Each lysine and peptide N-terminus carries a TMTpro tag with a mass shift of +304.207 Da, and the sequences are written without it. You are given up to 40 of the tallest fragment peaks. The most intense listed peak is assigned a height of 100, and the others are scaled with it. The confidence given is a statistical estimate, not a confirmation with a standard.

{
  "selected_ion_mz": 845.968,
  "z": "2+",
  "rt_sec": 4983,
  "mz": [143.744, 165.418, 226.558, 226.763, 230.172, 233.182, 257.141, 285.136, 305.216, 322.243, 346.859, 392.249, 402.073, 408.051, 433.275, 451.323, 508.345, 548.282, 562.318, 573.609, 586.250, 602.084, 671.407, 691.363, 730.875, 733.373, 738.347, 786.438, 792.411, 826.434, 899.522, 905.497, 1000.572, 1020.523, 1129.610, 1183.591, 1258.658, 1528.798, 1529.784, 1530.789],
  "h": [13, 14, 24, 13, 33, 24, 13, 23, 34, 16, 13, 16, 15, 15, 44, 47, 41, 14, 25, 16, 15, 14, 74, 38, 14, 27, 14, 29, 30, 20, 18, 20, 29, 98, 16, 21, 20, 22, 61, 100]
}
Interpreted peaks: 451.323 is y1 +K; 508.345 is y2 +G; 671.407 is y3 +Y; 786.438 is y4 +D; 899.522 is y5 +L; 1000.572 is y6 +T; 1129.610 is y7 +E; 1258.658 is y8 +E; 433.275 is b1 +Q; 562.318 is b2 +E; 691.363 is b3 +E; 792.411 is b4 +T; 905.497 is b5 +L; 1020.523 is b6 +D; 1183.591 is b7 +Y; 305.216 is cleaved tag
Assignment: QEETLDYGK (0.99)
Mods: only the fixed ones
Monoisotopic mass: 1689.9071 Da
Matched intensity: 52%
Bond coverage: 8 of 8
Source protein: Neurogenic differentiation factor 6 (Neurod6, P48986)
Protein's organism: Mus musculus
Neutral mass: 1689.921 Da
Order not fixed by the main ion series: none

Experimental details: The sample derives from Mus musculus. Conditions of this sample: run type: fraction series; material: hippocampus; fraction: 27. Digested with trypsin. Mass spectrometer: Orbitrap Exploris 480. Fragmentation method: HCD.